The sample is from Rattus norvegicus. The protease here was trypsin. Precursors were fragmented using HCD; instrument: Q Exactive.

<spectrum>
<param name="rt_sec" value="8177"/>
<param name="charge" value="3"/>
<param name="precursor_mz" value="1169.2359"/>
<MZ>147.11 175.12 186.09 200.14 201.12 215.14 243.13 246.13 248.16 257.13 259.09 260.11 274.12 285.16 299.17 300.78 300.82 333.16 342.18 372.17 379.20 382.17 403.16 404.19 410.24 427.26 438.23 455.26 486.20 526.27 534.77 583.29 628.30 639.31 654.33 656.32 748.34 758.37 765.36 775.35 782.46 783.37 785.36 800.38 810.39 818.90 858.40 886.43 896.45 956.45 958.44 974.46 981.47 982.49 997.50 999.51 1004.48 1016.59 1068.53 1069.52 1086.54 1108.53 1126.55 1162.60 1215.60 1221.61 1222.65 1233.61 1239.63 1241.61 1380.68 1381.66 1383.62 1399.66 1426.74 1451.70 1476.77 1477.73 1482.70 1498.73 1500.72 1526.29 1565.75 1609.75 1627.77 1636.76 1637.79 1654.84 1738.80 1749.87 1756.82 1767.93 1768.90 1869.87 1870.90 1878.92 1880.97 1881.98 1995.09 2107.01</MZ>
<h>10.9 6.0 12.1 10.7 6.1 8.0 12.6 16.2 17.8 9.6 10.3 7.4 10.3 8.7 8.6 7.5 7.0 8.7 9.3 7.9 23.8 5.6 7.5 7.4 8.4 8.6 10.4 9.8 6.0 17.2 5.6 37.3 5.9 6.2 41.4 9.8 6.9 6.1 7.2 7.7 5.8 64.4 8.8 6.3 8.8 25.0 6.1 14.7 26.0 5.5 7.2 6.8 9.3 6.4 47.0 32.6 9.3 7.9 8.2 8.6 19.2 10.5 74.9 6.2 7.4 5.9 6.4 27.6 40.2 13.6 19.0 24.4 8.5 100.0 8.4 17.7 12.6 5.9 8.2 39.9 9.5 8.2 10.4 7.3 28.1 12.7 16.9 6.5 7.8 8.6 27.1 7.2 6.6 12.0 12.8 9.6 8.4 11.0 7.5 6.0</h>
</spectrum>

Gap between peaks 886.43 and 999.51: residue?
A difference of 113.08 is observed; it matches leucine or isoleucine (L/I), residue mass 113.08.

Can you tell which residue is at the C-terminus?
Lysine, symbol K.

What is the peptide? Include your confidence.
AKLDNNTELSFFANALEEVC(cam)IETIEAGFMTK, 99%

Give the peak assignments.
147.11 = y1, 186.09 = internal-AN, 200.14 = b2, 201.12 = internal-LS, 215.14 = internal-TI, 243.13 = internal-EL, 246.13 = internal-C(cam)I-CO, 248.16 = y2, 257.13 = internal-ANA, 259.09 = internal-EE, 260.11 = internal-VC(cam), 274.12 = internal-C(cam)I, 299.17 = internal-NAL, 333.16 = internal-FAN, 372.17 = internal-LEE, 379.20 = y3, 382.17 = internal-SFF, 403.16 = internal-C(cam)IE, 404.19 = internal-FANA, 410.24 = b4-H2O, 526.27 = y4, 534.77 = b10-H2O^2+, 583.29 = y5, 639.31 = b6-NH3, 654.33 = y6, 765.36 = y7-H2O, 783.37 = y7, 810.39 = b15-NH3^2+, 818.90 = b15^2+, 886.43 = b8, 896.45 = y8, 982.49 = b9-NH3, 997.50 = y9, 999.51 = b9, 1004.48 = b18^2+, 1068.53 = b10-H2O, 1069.52 = b10-NH3, 1086.54 = b10, 1108.53 = y10-H2O, 1126.55 = y10, 1215.60 = b11-H2O, 1221.61 = y11-H2O, 1233.61 = b11, 1239.63 = y11, 1380.68 = b12, 1399.66 = y12, 1451.70 = b13, 1482.70 = y26^2+, 1498.73 = y13, 1565.75 = b14, 1609.75 = y14-H2O, 1627.77 = y14, 1738.80 = y15-H2O, 1749.87 = b16, 1756.82 = y15, 1878.92 = b17

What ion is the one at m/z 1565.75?
m/z: 1565.75 | Ion: b14 | Description: the first 14 residues (AKLDNNTELSFFAN), charge 1+